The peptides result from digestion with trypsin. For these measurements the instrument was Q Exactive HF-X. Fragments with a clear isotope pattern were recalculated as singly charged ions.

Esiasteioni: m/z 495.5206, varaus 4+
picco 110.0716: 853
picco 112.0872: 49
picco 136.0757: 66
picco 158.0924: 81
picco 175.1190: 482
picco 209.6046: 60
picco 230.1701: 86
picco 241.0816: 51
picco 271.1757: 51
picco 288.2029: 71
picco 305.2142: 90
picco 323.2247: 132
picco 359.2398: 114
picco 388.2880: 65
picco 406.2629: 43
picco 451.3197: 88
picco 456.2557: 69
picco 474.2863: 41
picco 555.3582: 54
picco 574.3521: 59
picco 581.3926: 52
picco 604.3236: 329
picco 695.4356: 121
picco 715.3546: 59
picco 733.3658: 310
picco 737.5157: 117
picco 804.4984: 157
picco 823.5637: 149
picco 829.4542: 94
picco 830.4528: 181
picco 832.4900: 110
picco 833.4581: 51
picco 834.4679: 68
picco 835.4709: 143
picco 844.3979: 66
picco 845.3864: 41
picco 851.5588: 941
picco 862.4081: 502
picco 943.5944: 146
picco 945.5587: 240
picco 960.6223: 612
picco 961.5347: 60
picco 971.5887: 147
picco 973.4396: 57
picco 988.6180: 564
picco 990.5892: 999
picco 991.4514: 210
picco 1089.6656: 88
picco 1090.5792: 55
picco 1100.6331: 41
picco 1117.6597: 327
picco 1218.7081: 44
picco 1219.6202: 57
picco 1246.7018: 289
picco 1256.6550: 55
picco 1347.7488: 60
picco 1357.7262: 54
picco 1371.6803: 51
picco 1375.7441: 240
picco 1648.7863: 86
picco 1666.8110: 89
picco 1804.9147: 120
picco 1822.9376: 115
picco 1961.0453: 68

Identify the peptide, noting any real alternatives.
(+304.21)-K(+304.21)NHEEEMNALR (very strong)

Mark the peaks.
b2 851.5588, immonium H 110.0716, a3 960.6223, b3 988.6180, y7 862.4081, y1 175.1190, y5 604.3236, b4 1117.6597, y6 733.3658, b5 1246.7018, b6 1375.7441, y8 991.4514, a2 823.5637, b3-NH3 971.5887, b1 737.5157, y3 359.2398, cleaved tag 305.2142, a4 1089.6656, y1-NH3 158.0924, y2 288.2029, y4-NH3 456.2557, y7-H2O 844.3979, a6 1347.7488, y6-H2O 715.3546, y8-H2O 973.4396, b6-H2O 1357.7262, y2-NH3 271.1757, immonium R-NH3 112.0872, a5 1218.7081, y7-NH3 845.3864, b4-NH3 1100.6331